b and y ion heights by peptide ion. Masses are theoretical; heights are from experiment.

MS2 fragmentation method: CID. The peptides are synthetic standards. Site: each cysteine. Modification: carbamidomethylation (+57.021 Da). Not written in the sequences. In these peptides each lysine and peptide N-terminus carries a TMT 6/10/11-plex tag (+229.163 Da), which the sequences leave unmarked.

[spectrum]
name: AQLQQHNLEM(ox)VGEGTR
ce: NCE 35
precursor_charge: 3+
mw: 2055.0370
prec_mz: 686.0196
     Ion m/z    INTENSITY   assignment
     333.188          200           y3
     429.266          200           b2
     468.267          400       b6(2+)
     519.252          400           y5
     525.288          999       b7(2+)
     542.350          200           b3
     581.830          466       b8(2+)
     618.321          200           y6
     629.796          200      y11(2+)
     646.351          266       b9(2+)
     719.869          400      b10(2+)
     765.356          266           y7
     769.403          266      b11(2+)
     797.914           67      b12(2+)
     798.467          733           b5
     862.435          333      b13(2+)
     894.399          333           y8
     935.526          133           b6
     941.470           67      b15(2+)
    1007.483          333           y9
    1121.526          266          y10

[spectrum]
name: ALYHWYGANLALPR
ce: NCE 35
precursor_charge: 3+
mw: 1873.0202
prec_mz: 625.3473
     Ion m/z    INTENSITY   assignment
     272.172          100           y2
     301.207           30           b1
     357.710          480       b4(2+)
     385.256          120           y3
     406.243           10       y8(2+)
     414.291           90           b2
     450.750          719       b5(2+)
     456.293          260           y4
     487.775           30       y9(2+)
     532.282          599       b6(2+)
     560.792          310       b7(2+)
     569.377          160           y5
     577.355          500           b3
     580.814          150      y10(2+)
     596.311          340       b8(2+)
     649.344           70      y11(2+)
     653.333          320       b9(2+)
     683.420          190           y6
     709.875          390      b10(2+)
     714.414          979           b4
     730.875           30      y12(2+)
     745.393          360      b11(2+)
     754.457          160           y7
     787.417           30      y13(2+)
     801.935          200      b12(2+)
     811.478          999           y8
     850.462          100      b13(2+)
     900.493           30           b5
     974.542          729           y9
    1160.621          120          y10

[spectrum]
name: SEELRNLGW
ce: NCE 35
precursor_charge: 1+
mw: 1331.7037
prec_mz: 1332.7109
     Ion m/z    INTENSITY   assignment
     446.245          110           b2
     575.287          260           b3
     645.347           70           y5
     688.371          210           b4
     758.431          999           y6
     844.473          370           b5
     887.473          569           y7
     958.516          270           b6
    1016.516           60           y8
    1071.600          140           b7
    1128.621          430           b8

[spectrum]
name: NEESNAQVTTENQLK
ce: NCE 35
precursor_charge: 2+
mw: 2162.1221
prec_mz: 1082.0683
     Ion m/z    INTENSITY   assignment
     344.213           50           b1
     376.276          340           y1
     473.256          360           b2
     489.360          150           y2
     602.298          310           b3
     617.418          120           y3
     645.367           20       y9(2+)
     680.885           30      y10(2+)
     689.330          110           b4
     731.461          470           y4
     737.907           40      y11(2+)
     781.423           20      y12(2+)
     803.373          370           b5
     845.944           20      y13(2+)
     860.504          190           y5
     874.410          430           b6
     910.465          140      y14(2+)
     961.552          330           y6
    1002.469          999           b7
    1062.599          799           y7
    1101.537          490           b8
    1161.668          370           y8
    1202.585          240           b9
    1289.726          210           y9
    1303.633           90          b10
    1360.763          180          y10
    1432.675          160          b11
    1474.806           80          y11
    1546.718           60          b12
    1561.838          170          y12
    1674.777          150          b13
    1690.881          110          y13
    1787.861          150          b14
    1819.923           50          y14

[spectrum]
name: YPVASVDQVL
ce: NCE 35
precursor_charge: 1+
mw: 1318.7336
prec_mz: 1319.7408
     Ion m/z    INTENSITY   assignment
     393.234           70           b1
     490.286           20           b2
     589.355          120           b3
     660.356          180           y6
     747.424          150           b5
     846.492          180           b6
     927.515          180           y9
     961.519          879           b7
    1089.578          599           b8
    1188.646          999           b9

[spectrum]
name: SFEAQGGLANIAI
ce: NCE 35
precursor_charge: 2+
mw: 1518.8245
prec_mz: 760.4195
     Ion m/z    INTENSITY   assignment
     430.266          100           y4
     501.303          200           y5
     593.313          200           b3
     664.350          300           b4
     671.409          100           y7
     728.430          999           y8
     792.409          500           b5
     856.489          200           y9
     906.452          200           b7
    1019.536          600           b8
    1090.573          500           b9
    1204.616          200          b10

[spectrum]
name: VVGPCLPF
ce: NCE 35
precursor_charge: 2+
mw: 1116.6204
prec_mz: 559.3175
     Ion m/z    INTENSITY   assignment
     263.139          699           y2
     329.239           50           b1
     376.223           30           y3
     428.307           90           b2
     485.328           30           b3
     536.254           10           y4
     633.307           10           y5
     690.328           20           y6
     742.412           40           b5
     789.396           40           y7
     855.496          999           b6

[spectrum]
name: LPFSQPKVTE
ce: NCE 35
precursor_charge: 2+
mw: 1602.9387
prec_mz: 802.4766
     Ion m/z    INTENSITY   assignment
     343.254          390           b1
     440.307           10           b2
     587.375           40           b3
     628.892          130       b7(2+)
     631.353          140       y9(2+)
     674.407           70           b4
     678.426          280       b8(2+)
     705.434           30           y4
     728.950          120       b9(2+)
     802.466           10           b5
     930.546           40           y6
    1017.578          100           y7
    1164.646           30           y8
    1261.699          999           y9

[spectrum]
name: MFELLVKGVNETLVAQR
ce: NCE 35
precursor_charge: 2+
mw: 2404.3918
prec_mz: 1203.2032
     Ion m/z    INTENSITY   assignment
     361.211           60           b1
     374.215           70           y3
     465.754           10       y8(2+)
     473.283           60           y4
     508.279          130           b2
     515.288           10       y9(2+)
     543.799           30      y10(2+)
     586.367           80           y5
     637.322          509           b3
     687.415          280           y6
     688.922           80       b8(2+)
     722.428          200      y11(2+)
     738.457           10       b9(2+)
     750.406          509           b4
     771.962           50      y12(2+)
     795.478           80      b10(2+)
     816.457          100           y7
     828.504          100      y13(2+)
     859.999          100      b11(2+)
     863.490          619           b5
     885.046          250      y14(2+)
     910.523          180      b12(2+)
     930.500          310           y8
     949.567           80      y15(2+)
     962.558          440           b6
     967.065          190      b13(2+)
    1016.599          180      b14(2+)
    1023.101          250      y16(2+)
    1029.569          150           y9
    1052.118           90      b15(2+)
    1086.590          999          y10
    1116.147          170      b16(2+)
    1319.816          689           b7
    1376.838          170           b8
    1443.848          829          y11
    1475.906          290           b9
    1542.917          500          y12
    1589.949          140          b10
    1656.001          340          y13
    1718.992          170          b11
    1769.085          230          y14
    1820.039           80          b12
    1898.127          100          y15
    1933.123          100          b13

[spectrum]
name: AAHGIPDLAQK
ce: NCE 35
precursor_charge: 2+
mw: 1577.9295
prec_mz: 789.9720
     Ion m/z    INTENSITY   assignment
     301.207          100           b1
     372.244          120           b2
     376.276          110           y1
     502.790           10       b8(2+)
     504.334           70           y2
     509.303          160           b3
     538.309           30       b9(2+)
     566.325          300           b4
     575.371           60           y3
     602.338           20      b10(2+)
     604.353           40       y9(2+)
     639.872           30      y10(2+)
     679.409          569           b5
     688.456          450           y4
     803.482           30           y5
     891.489          290           b7
     900.535          999           y6
    1004.573           40           b8
    1013.619           50           y7
    1070.641          280           y8
    1075.610           50           b9
    1203.668           70          b10
    1207.700          130           y9
    1278.737           70          y10

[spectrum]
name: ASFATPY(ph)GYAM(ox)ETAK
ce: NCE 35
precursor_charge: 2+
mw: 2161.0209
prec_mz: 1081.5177
     Ion m/z    INTENSITY   assignment
     301.207           10           b1
     376.276          150           y1
     388.239          130           b2
     447.313           90           y2
     535.308          310           b3
     548.361          190           y3
     606.345          539           b4
     677.403           60           y4
     679.799          110       y9(2+)
     707.393          999           b5
     728.325           20      y10(2+)
     824.439           60           y5
     887.902           10      y13(2+)
     895.476           80           y6
     931.418           20      y14(2+)
    1047.475           40           b7
    1058.539           40           y7
    1104.496           10           b8
    1115.560           80           y8
    1267.560           40           b9
    1338.597           40          b10
    1358.590          180           y9
    1455.643          649          y10
    1485.632           20          b11
    1556.691          170          y11
    1614.675           40          b12
    1627.728           50          y12
    1774.796           20          y13
    1786.760           30          b14
    1861.828           30          y14

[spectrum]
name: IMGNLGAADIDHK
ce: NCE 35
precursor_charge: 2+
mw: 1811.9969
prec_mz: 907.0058
     Ion m/z    INTENSITY   assignment
     343.254          100           b1
     376.276          190           y1
     474.295          100           b2
     499.777           10       y7(2+)
     513.335          999           y2
     531.316           40           b3
     628.362           80           y3
     645.359          170           b4
     670.362           10      y11(2+)
     719.372           20      b12(2+)
     735.882           50      y12(2+)
     741.446          310           y4
     758.443          220           b5
     815.465           90           b6
     856.473          160           y5
     886.502          130           b7
     927.510           70           y6
     957.539          100           b8
     998.547           50           y7
    1055.568          240           y8
    1072.566          470           b9
    1168.652           80           y9
    1185.650           80          b10
    1282.695           50          y10
    1300.677          929          b11
    1339.717          110          y11
    1437.736           80          b12
    1470.757          150          y12

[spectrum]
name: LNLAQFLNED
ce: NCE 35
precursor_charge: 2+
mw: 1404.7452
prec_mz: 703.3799
     Ion m/z    INTENSITY   assignment
     263.087           20           y2
     343.254           90           b1
     377.130           70           y3
     457.297          220           b2
     490.214          130           y4
     570.381          270           b3
     637.283          999           y5
     641.418          120           b4
     765.341           80           y6
     769.477          230           b5
     836.378           30           y7
     916.545          150           b6
     949.463           20           y8
    1029.629          180           b7
    1063.505           10           y9
    1143.672           70           b8